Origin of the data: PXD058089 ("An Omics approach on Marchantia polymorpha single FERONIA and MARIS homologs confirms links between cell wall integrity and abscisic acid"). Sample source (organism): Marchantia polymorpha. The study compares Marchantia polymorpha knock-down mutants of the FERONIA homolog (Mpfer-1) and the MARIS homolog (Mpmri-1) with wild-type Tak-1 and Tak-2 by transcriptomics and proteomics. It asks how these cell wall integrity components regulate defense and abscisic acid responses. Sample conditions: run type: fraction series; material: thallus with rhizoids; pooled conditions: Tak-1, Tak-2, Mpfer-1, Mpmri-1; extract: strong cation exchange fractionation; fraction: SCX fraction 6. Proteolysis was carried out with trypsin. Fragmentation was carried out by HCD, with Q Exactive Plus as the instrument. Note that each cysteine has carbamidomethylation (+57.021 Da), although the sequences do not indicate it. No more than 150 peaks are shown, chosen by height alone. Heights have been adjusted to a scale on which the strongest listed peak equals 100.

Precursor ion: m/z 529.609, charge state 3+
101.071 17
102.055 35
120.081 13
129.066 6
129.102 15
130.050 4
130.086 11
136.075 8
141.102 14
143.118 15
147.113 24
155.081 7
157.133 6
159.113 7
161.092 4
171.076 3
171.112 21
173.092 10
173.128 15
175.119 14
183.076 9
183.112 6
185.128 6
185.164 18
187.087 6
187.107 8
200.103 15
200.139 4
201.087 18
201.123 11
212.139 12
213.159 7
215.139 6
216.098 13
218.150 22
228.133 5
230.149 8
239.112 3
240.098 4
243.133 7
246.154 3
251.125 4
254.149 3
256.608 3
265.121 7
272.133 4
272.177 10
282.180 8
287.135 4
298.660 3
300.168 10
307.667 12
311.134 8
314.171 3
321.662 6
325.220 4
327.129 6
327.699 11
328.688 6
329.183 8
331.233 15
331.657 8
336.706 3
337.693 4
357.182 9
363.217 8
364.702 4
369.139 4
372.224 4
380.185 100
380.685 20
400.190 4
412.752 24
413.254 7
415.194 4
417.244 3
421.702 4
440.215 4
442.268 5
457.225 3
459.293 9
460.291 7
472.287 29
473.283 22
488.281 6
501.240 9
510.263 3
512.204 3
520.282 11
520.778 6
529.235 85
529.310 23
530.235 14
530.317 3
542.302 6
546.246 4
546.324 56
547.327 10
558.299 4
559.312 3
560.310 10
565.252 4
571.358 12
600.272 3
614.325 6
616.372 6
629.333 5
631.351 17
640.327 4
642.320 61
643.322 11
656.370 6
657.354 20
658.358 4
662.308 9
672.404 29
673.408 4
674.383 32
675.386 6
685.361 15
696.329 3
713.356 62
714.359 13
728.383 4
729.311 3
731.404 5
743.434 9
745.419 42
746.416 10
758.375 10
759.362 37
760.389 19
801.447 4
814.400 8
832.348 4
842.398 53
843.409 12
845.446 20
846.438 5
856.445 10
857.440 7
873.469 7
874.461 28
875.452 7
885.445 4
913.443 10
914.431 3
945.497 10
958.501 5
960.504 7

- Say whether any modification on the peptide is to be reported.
  Modifications to report: none.

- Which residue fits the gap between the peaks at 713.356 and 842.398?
  Peak-to-peak difference 129.042; matches glutamate (E), residue mass 129.043.

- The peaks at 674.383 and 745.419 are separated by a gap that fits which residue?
  For a gap of 71.036, the match is alanine (A), with residue mass 71.037.

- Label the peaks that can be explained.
  101.071 Imm-Q
102.055 Imm-E
129.102 y(1)-H2O
130.086 y(1)-NH3
147.113 y(1)
200.139 y(2)-H2O
201.123 y(2)-NH3
218.150 y(2)
230.149 y(4) 2+
256.608 b(4)-NH3 2+
265.121 b(4) 2+
272.133 b(2)
287.135 int(AQS)
314.171 int(ELA)
321.662 b(5) 2+
328.688 y(6)-H2O 2+
329.183 y(6)-NH3 2+
331.233 y(3)
337.693 y(6) 2+
357.182 b(6) 2+
364.702 y(7)-NH3 2+
400.190 b(3)
415.194 int(AQSQ)
421.702 b(7) 2+
442.268 y(4)-NH3
457.225 b(8) 2+
459.293 y(4)
512.204 b(4)-NH3
546.324 y(5)
547.327 y(5) 13C
614.325 a(5)
642.320 b(5)
643.322 b(5) 13C
656.370 y(6)-H2O
657.354 y(6)-NH3
658.358 y(6)-NH3 13C
674.383 y(6)
675.386 y(6) 13C
685.361 a(6)
696.329 b(6)-NH3
713.356 b(6)
714.359 b(6) 13C
745.419 y(7)
746.416 y(7) 13C
814.400 a(7)
842.398 b(7)
843.409 b(7) 13C
856.445 y(8)-H2O
874.461 y(8)
885.445 a(8)
913.443 b(8)
945.497 y(9)

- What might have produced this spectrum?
  DRQELAEAQSQLAK
Estimated probability: 99%

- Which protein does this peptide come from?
  UBA domain-containing protein (Mp_5g12800, A0AAF6BHQ9), residues 212 to 225; the same sequence is also encoded elsewhere (other genes: 1).

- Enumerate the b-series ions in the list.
  b2, b3, b4, b5, b6, b7 and b8.